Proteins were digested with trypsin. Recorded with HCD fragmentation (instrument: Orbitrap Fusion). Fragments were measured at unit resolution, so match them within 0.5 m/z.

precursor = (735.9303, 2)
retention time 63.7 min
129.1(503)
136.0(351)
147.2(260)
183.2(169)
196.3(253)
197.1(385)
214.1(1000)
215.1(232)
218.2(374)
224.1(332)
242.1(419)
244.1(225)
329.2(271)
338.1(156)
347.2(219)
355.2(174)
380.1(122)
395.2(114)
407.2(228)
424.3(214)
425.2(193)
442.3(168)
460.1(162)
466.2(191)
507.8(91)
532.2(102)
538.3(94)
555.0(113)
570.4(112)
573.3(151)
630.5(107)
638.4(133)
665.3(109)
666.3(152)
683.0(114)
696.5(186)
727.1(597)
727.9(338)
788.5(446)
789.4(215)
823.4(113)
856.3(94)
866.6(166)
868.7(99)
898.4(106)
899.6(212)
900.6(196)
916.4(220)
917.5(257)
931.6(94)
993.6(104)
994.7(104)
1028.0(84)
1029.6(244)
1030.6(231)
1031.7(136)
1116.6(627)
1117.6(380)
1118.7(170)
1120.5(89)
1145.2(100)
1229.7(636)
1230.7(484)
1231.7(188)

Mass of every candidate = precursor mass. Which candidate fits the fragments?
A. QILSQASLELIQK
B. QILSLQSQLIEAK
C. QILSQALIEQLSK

B, that is, QILSLQSQLIEAK. How many b and y ions match? 10 for A, 16 for B and 9 for C.

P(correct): 99%
Ion assignments: 129.1 -> y_1-H2O, 147.2 -> y_1, 214.1 -> a_2, 218.2 -> y_2, 224.1 -> b_2-H2O, 242.1 -> b_2, 329.2 -> y_3-H2O, 338.1 -> b_3-NH3, 347.2 -> y_3, 355.2 -> b_3, 424.3 -> b_4-H2O, 442.3 -> b_4, 538.3 -> b_5-NH3, 573.3 -> y_5, 666.3 -> b_6-NH3, 727.1 -> prec-H2O++, 788.5 -> y_7, 789.4 -> y_7 13C, 898.4 -> b_8, 916.4 -> y_8, 993.6 -> b_9-H2O, 1029.6 -> y_9, 1116.6 -> y_10, 1117.6 -> y_10 13C, 1229.7 -> y_11, 1230.7 -> y_11 13C